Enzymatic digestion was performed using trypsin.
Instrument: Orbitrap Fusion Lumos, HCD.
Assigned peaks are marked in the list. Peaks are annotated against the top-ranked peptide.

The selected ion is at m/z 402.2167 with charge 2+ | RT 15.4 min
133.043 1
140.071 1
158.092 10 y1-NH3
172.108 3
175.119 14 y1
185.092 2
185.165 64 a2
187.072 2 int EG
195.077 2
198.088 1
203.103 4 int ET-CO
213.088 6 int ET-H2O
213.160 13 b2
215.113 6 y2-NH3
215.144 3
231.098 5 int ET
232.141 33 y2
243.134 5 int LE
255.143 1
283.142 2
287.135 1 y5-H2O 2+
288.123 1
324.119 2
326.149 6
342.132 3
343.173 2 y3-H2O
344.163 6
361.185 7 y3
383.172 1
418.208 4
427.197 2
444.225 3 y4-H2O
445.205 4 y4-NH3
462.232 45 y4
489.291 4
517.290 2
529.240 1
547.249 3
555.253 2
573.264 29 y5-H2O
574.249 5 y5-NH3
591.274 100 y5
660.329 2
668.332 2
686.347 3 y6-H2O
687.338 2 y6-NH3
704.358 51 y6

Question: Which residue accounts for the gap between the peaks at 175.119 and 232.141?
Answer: The step is 57.022; glycine (G) has residue mass 57.021 and matches it.

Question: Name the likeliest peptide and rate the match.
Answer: VLETEGR, 0.99

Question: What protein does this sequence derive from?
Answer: Peroxisomal carnitine O-octanoyltransferase (Crot, Q9DC50), residues 346 to 352.

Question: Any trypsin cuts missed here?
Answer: There are none.

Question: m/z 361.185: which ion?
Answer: For m/z 361.185, the assignment is y3: the last 3 residues (EGR), charge 1+.